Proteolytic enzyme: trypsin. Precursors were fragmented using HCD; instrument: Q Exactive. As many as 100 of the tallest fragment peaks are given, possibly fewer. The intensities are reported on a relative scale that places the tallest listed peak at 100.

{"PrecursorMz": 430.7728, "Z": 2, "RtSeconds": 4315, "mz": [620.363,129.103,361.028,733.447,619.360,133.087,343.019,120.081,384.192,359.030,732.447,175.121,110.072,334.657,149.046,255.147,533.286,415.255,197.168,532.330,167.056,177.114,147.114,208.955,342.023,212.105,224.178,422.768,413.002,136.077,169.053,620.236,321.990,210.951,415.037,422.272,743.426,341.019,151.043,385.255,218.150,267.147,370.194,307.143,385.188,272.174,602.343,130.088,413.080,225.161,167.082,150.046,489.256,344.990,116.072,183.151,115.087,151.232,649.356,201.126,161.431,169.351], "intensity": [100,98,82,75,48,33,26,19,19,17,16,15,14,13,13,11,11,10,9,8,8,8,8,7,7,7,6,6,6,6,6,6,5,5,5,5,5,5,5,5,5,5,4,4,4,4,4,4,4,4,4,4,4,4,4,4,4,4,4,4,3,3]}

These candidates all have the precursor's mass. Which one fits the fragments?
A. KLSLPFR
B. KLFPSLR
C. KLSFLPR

KLSFLPR, listed as C. How many b and y ions match? 4 for A, 3 for B and 6 for C.

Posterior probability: 99%
Peak assignments: 175.121 (y1 +R) | 272.174 (y2 +P) | 385.255 (y3 +L) | 532.330 (y4 +F) | 619.360 (y5 +S) | 732.447 (y6 +L) | 255.147 (y2-NH3) | 602.343 (y5-NH3) | 224.178 (b2-H2O) | 225.161 (b2-NH3) | 120.081 (Imm-F)